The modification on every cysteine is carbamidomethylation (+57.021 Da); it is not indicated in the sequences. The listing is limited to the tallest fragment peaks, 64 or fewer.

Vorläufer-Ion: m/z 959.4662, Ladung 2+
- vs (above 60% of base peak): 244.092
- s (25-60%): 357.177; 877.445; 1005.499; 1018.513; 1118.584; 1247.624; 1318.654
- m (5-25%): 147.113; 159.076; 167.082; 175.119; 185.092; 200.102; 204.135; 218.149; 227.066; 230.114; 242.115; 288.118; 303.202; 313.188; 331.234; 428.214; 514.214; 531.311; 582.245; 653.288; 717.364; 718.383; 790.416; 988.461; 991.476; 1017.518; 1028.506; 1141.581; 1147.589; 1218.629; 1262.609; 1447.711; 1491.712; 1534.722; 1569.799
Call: unknown
Precursor neutral mass: 1916.918 Da

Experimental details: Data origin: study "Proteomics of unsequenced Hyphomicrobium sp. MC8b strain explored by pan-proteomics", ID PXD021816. Species of origin: Hyphomicrobium sp. MC8b. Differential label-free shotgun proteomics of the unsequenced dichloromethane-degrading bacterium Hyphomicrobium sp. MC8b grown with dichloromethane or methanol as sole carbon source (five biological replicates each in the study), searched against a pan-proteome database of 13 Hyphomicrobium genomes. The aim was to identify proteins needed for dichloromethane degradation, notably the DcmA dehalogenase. Conditions of this sample: strain: MC8b; material: cells; medium: mineral minimal medium; time: exponential phase; genome: PRJEB40967. enzyme=trypsin. Instrument | Q Exactive HF.